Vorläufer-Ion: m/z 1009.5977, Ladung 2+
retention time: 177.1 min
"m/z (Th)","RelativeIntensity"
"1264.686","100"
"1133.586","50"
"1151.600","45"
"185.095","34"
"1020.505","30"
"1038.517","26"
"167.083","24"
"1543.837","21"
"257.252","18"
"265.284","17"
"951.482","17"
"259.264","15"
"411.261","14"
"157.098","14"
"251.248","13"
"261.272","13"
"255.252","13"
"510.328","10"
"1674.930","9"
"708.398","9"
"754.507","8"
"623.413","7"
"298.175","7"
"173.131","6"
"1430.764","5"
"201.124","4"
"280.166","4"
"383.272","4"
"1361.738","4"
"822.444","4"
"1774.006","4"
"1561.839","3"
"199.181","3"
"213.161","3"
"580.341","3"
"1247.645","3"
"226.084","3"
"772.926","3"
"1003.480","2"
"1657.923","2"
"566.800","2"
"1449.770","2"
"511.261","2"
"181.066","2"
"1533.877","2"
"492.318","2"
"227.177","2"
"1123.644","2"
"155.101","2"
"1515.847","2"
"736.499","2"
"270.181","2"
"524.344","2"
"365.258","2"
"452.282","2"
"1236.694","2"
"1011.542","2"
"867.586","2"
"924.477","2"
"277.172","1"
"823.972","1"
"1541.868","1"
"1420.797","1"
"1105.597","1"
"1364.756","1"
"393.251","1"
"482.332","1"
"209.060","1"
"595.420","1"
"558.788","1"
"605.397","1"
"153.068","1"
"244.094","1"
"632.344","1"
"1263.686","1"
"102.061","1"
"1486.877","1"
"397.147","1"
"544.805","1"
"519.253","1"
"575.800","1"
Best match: [+304.2071]-FGAQNESLLPSILVLL
Estimated probability: 99%
Modified residues: a TMTpro tag on the N-terminus; Monoisotopic mass: 2017.1784 Da; Error: +1.2 ppm; Explained intensity: 63%; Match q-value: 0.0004; Residues whose order the peaks leave open: G2-A3, S11-I12
Interpreted peaks: int SL 201.124, int LV 213.161, int NE-18 226.084, y2-18 227.177, int NE 244.094, int LPS-18 280.166, int LPS 298.175, int SLLP 411.261, b1 452.282, int PSILV 510.328, b3 580.341, int PSILVL 623.413, b4 708.398, y7-18 736.499, y7 754.507, b5 822.444, y8 867.586, b6 951.482, b7-18 1020.505, b7 1038.517, b8-18 1133.586, b8 1151.600, a9 1236.694, b9 1264.686, b10 1361.738, b11-18 1430.764, b12-18 1543.837, b12 1561.839, b13-17 1657.923, b13 1674.930, b14 1774.006

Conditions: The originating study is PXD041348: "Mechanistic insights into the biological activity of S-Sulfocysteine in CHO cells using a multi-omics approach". Species: Cricetulus griseus. Recorded for this sample: run type: fraction series; strain: CHO-K1 GS; material: cells; extract: tryptic peptides, high pH reversed-phase fraction; fraction: fraction 4. Digestion enzyme: trypsin. Acquired on timsTOF Pro.